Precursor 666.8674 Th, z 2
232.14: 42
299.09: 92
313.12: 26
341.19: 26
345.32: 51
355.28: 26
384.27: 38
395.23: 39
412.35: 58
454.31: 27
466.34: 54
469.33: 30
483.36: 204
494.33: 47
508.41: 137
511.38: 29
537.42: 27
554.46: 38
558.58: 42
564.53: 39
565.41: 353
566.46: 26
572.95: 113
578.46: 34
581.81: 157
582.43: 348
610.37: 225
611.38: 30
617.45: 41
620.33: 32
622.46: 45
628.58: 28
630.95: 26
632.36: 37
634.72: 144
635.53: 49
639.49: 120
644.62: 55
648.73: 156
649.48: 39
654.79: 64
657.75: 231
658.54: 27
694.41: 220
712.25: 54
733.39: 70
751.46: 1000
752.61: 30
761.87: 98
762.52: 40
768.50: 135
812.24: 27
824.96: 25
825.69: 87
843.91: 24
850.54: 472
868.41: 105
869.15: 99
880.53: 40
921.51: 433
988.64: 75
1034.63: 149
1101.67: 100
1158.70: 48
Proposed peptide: VAQIAVGEGYLGR (confidence 99%)
Modifications: none | Error: +0.4 ppm | Share of listed intensity explained: 74% | Bonds covered: 12 of 12 | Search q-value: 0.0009 | Order not shown by the fragments: none
Marked peaks: 232.14 (y2); 345.32 (y3); 508.41 (y4); 565.41 (y5); 694.41 (y6); 751.46 (y7); 850.54 (y8); 921.51 (y9); 1034.63 (y10); 581.81 (y11^2); 617.45 (y12^2); 299.09 (b3); 412.35 (b4); 483.36 (b5); 582.43 (b6); 639.49 (b7); 768.50 (b8); 825.69 (b9); 988.64 (b10); 1101.67 (b11); 1158.70 (b12); 733.39 (y7-18); 572.95 (y11-18^2); 395.23 (b4-17); 466.34 (b5-17); 564.53 (b6-18); 622.46 (b7-17); 384.27 (a4); 554.46 (a6); 657.75 (precursor-18^2); 566.46 (y5 13C); 752.61 (y7 13C)

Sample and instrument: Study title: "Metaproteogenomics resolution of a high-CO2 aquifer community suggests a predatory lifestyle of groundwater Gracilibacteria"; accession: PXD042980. Sample conditions: organism: groundwater microbial community; material: filtered groundwater biomass; setting: high-CO2 cold-water geyser groundwater; extract: SDS protein extract, in-gel tryptic digest. Protease used: trypsin. The measurements used LTQ Orbitrap Elite as the mass spectrometer and CID for fragmentation. Low-resolution MS/MS; allow 0.5 m/z on fragment masses.